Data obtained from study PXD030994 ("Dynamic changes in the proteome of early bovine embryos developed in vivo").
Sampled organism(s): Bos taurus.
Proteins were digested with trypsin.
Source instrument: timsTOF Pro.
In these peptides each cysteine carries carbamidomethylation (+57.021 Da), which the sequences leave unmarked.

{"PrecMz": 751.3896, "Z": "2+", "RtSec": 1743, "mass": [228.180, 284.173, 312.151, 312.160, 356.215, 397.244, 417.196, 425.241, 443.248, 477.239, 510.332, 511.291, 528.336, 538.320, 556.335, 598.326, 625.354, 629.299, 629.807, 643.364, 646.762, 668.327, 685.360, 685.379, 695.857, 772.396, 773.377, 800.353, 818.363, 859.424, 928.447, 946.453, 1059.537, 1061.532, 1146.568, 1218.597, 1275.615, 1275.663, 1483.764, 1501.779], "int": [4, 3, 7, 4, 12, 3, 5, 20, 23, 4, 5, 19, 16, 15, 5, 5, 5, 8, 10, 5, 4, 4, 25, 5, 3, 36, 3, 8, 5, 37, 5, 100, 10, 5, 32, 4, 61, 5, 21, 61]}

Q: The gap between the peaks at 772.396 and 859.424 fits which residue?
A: That is a gap of 87.028, so it matches serine (S) (residue mass 87.032).

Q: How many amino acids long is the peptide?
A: It has 14 residues.

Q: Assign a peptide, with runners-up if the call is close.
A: LLESISSSSSNIHK, probability 0.99

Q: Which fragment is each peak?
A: 284.173 -> y2, 356.215 -> b3, 417.196 -> internal-ESIS, 425.241 -> b4-H2O, 443.248 -> b4, 511.291 -> y4, 528.336 -> a5, 538.320 -> b5-H2O, 556.335 -> b5, 598.326 -> y5, 625.354 -> b6-H2O, 629.299 -> y12-H2O++, 629.807 -> y12-NH3++, 643.364 -> b6, 668.327 -> y6-NH3, 685.360 -> y6, 772.396 -> y7, 859.424 -> y8, 928.447 -> y9-H2O, 946.453 -> y9, 1059.537 -> y10, 1146.568 -> y11, 1218.597 -> b12, 1275.615 -> y12, 1501.779 -> parent

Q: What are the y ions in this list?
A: y2, y4, y5, y6, y7, y8, y9, y10, y11 and y12.

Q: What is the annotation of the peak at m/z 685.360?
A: mz=685.360; ion=y6; description=the last 6 residues (SSNIHK), charge 1+

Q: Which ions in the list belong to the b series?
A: b3, b4, b5, b6 and b12.

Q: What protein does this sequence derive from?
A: Protein maelstrom homolog (MAEL, Q32KV2), residues 382 to 395.